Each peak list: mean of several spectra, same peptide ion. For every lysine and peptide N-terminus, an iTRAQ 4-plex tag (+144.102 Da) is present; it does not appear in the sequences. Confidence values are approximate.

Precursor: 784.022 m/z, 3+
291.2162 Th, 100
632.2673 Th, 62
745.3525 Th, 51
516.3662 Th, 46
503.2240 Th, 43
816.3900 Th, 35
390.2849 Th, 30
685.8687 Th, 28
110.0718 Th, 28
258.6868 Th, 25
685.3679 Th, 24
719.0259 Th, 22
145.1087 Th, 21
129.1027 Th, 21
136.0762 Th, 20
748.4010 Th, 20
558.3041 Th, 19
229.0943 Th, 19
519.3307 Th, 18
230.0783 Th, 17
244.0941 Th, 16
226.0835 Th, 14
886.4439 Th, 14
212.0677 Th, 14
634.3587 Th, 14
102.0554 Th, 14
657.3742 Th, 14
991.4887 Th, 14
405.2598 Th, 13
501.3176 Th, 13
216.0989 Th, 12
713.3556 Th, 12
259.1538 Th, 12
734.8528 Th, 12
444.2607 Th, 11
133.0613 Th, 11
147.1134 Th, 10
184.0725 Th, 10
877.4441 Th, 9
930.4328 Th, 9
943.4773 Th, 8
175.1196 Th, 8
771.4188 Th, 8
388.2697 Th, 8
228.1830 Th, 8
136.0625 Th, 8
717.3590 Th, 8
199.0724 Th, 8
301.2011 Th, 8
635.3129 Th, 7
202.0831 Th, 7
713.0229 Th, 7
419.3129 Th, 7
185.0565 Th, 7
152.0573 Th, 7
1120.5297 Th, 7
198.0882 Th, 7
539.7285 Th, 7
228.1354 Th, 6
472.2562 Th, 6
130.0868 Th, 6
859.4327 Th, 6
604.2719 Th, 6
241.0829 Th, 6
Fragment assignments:
291.2162	y1 +K
390.2849	y2 +V
519.3307	y3 +E
634.3587	y4 +D
748.4010	y5 +N
877.4441	y6 +E
991.4887	y7 +N
1120.5297	y8 +E
503.2240	b3 +END
632.2673	b4 +E
745.3525	b5 +L
816.3900	b6 +A
930.4328	b7 +N
501.3176	y3-18
859.4327	y6-18
604.2719	a4
717.3590	a5
202.0831	internal ND-28
216.0989	internal NE-28
226.0835	internal NE-18
230.0783	internal ND
244.0941	internal NE
102.0554	E immonium
145.1087	tag ion
Candidate: ENDELANGNEENENDEVK (99%)
Calculated mass: 2349.0448 Da
Order not shown by the fragments: E1-D3, G8-E10

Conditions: The sample derives from Plasmodium falciparum. The method of fragmentation was HCD.